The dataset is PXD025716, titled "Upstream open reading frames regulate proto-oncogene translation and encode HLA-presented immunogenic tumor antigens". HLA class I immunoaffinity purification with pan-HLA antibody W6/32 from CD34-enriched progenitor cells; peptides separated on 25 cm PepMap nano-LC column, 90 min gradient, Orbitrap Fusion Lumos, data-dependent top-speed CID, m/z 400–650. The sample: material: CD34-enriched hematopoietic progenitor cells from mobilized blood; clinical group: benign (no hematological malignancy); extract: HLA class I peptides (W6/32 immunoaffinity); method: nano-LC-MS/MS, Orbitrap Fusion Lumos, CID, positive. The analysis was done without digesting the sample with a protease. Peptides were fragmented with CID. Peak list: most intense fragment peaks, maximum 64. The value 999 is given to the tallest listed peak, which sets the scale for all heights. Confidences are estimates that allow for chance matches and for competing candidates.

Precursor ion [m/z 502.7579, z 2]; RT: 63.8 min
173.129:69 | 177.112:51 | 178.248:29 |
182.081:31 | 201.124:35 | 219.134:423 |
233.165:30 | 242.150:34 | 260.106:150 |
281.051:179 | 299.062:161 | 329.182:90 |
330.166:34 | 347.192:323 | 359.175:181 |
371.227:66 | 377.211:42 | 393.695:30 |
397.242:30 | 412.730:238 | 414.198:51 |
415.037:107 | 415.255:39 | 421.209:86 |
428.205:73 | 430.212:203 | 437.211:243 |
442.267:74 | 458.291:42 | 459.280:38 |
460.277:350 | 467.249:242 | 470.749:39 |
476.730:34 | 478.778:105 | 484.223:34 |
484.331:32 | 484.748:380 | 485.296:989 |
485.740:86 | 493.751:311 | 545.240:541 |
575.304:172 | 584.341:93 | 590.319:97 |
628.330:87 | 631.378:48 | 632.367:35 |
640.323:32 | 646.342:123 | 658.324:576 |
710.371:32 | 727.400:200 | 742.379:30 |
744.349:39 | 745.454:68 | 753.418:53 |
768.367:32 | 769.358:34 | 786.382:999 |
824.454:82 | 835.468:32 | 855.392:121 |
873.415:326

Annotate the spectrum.
y2+ +SI = 219.134 | y3+ +Q = 347.192 | y4+ +L = 460.277 | y5+ +D = 575.304 | y6+ +A = 646.342 | b2+ +MQ = 260.106 | b3+ +V = 359.175 | b4+ +A = 430.212 | b5+ +D = 545.240 | b6+ +L = 658.324 | b7+ +Q = 786.382 | b8+ +S = 873.415 | y2-H2O+ = 201.124 | y3-H2O+ = 329.182 | y3-NH3+ = 330.166 | y4-H2O+ = 442.267 | y6-H2O+ = 628.330 | y7-H2O+ = 727.400 | b7-H2O+ = 768.367 | b7-NH3+ = 769.358 | precursor-H2O++ = 493.751 | internal-LQ = 242.150 | internal-QVAD = 414.198

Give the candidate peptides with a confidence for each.
MQVADLQSI - secure